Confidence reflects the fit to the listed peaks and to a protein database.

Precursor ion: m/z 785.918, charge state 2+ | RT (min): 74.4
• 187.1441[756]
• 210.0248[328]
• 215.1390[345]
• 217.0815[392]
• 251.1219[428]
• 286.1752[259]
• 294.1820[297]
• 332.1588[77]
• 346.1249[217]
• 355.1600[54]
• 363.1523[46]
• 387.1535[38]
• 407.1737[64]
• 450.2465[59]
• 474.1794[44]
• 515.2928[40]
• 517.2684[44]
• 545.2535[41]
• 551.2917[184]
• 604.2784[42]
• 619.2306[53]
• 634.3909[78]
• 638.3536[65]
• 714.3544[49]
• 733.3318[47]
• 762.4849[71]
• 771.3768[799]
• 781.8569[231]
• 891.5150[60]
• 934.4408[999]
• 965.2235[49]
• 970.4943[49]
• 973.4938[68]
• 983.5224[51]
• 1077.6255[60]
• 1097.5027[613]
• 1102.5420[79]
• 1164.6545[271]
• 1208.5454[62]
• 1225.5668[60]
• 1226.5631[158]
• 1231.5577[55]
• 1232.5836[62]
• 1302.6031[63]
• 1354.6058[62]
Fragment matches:
* 294.1820 = y2 +FK
* 634.3909 = y5 +NLL
* 762.4849 = y6 +K
* 1077.6255 = y9 +SVE
* 1164.6545 = y10 +S
* 407.1737 = b3 +MFQ
* 638.3536 = y11-NH3(2+)
* 251.1219 = a2
Putative peptide: MFQSSVEKNLLFK (99%)
Modified residues: none
Bonds covered: 5 of 12
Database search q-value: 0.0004
Observed mass: 1569.821 Da
Likely co-fragmented peptide: SEEQYYGYTGAFR, charge 2, m/z 785.84; its peaks: b2 217.0815, b3 346.1249, y4 450.2465, b4 474.1794, y5 551.2917, y6 714.3544, y7 771.3768, y8 934.4408, y9 1097.5027, y10 1225.5668, y11 1354.6058

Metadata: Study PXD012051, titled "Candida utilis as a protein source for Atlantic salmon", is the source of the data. The sample originates from Salmo salar. Recorded for this sample: material: blood plasma. Digestion of the proteins employed trypsin. Which instrument? Q Exactive.